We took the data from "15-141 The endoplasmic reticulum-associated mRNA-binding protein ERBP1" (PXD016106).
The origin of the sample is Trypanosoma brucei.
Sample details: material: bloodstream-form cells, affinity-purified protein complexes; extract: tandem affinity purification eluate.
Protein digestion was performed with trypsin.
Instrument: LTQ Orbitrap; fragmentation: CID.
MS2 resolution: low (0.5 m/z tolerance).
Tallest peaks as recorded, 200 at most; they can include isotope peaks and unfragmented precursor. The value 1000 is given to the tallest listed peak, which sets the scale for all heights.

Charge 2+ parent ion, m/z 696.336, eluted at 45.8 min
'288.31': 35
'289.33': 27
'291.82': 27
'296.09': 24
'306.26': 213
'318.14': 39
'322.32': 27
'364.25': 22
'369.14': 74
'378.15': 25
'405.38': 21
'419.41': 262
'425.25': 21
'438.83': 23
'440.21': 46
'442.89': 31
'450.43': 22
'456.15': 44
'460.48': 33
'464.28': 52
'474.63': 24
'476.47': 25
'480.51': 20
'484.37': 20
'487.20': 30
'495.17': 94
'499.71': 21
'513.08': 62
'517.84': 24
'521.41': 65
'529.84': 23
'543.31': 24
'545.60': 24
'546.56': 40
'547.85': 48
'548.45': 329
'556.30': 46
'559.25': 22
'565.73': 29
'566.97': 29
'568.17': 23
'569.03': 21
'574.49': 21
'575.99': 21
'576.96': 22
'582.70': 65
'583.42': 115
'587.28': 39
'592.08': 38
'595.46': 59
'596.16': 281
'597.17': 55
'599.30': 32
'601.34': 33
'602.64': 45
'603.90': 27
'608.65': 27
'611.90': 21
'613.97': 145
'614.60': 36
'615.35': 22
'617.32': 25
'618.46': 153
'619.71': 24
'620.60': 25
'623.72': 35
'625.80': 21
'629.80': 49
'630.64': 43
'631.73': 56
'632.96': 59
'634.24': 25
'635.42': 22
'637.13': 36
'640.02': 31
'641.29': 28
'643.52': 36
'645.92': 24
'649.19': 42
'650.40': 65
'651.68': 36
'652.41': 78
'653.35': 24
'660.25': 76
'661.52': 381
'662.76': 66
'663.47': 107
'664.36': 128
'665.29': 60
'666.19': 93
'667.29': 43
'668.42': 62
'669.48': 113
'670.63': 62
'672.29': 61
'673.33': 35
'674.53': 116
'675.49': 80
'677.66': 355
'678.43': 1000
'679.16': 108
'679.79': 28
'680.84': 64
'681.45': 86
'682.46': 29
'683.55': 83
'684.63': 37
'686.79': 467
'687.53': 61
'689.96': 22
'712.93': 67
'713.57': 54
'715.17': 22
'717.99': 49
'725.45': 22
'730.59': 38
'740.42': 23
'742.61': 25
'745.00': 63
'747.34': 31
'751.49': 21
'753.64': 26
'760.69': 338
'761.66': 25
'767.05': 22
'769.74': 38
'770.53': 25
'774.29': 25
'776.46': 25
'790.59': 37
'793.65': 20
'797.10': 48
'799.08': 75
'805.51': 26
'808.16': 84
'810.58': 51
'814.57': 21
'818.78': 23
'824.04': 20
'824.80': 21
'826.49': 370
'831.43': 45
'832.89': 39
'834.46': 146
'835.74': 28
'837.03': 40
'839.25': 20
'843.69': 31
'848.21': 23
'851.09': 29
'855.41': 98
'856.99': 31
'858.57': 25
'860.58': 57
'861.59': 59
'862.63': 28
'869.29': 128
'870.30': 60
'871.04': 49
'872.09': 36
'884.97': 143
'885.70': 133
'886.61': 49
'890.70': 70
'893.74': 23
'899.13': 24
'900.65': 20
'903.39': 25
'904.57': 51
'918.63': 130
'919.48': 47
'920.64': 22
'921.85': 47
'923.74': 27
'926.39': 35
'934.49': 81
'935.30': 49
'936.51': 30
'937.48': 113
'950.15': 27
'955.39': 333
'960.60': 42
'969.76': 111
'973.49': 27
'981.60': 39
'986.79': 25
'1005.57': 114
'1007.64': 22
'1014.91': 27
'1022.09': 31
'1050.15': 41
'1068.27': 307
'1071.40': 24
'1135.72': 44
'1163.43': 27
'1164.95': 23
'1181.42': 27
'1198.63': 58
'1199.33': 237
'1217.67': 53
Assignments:
306.26 → y2
419.41 → y3
548.45 → y4
661.52 → y5
760.69 → y6
861.59 → y7
918.63 → y8
1005.57 → y9
583.42 → y10++
1217.67 → b11
742.61 → y6-H2O
900.65 → y8-H2O
826.49 → b8-H2O
761.66 → y6 M+1
862.63 → y7 M+1
919.48 → y8 M+1
Top hit: EPC[+57.0215]SGTVLELMR
Confidence: 99%
Modifications: carbamidomethylation on C3
Monoisotopic mass: 1390.6585 Da
Matched intensity: 19%
Bond coverage: 10 of 11
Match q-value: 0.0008
From protein: Uncharacterized protein (Tb10.61.3130, Q388M0)
Location: 210-221
Precursor neutral mass: 1390.657 Da
Residues whose order the peaks leave open: E1-P2